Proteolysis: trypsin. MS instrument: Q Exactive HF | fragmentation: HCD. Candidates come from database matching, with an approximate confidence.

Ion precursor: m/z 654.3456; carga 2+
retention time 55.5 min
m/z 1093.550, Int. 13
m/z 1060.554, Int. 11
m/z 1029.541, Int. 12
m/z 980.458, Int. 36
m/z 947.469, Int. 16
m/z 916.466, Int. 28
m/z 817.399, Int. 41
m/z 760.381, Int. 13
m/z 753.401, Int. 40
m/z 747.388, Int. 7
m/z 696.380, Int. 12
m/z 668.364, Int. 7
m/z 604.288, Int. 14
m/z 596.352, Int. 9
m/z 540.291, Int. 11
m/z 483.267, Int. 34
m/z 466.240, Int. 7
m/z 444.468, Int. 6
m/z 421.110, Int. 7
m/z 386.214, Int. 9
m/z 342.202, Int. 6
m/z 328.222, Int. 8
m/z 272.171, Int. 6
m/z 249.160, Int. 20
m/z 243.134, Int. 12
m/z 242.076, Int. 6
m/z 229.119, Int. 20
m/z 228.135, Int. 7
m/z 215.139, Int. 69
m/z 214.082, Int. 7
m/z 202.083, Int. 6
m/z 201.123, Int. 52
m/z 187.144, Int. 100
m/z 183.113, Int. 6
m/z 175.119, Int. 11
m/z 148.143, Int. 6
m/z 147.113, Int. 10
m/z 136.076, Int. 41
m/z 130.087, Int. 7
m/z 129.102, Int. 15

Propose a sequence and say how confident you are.
TLLYGGVAM[+15.9949]NPR [0.99]

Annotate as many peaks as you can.
136.076 immonium Y
175.119 y1
187.144 a2
215.139 b2
228.135 int(GVA)
272.171 y2
328.222 b3
386.214 y3
540.291 y5-CH4SO
604.288 y5
696.380 y7-CH4SO
753.401 y8-CH4SO
760.381 y7
817.399 y8
916.466 y9-CH4SO
980.458 y9
1093.550 y10